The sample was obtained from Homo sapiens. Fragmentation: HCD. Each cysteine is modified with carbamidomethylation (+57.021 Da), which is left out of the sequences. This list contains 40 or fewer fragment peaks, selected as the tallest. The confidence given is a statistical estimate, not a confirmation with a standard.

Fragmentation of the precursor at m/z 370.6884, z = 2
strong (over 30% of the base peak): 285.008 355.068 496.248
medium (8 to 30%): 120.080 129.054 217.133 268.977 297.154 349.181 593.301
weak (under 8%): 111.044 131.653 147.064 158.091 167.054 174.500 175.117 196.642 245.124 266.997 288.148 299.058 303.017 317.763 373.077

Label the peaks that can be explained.
imm(F) = 120.080 | y1-NH3 = 158.091 | y1 = 175.117 | a2 = 217.133 | b2 = 245.124 | y5-H2O 2+ = 288.148 | y5 2+ = 297.154 | y3 = 349.181 | y4 = 496.248 | y5 = 593.301

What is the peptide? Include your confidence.
* FPFSSR	0.95

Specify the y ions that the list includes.
y1, y3, y4 and y5.

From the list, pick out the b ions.
b2.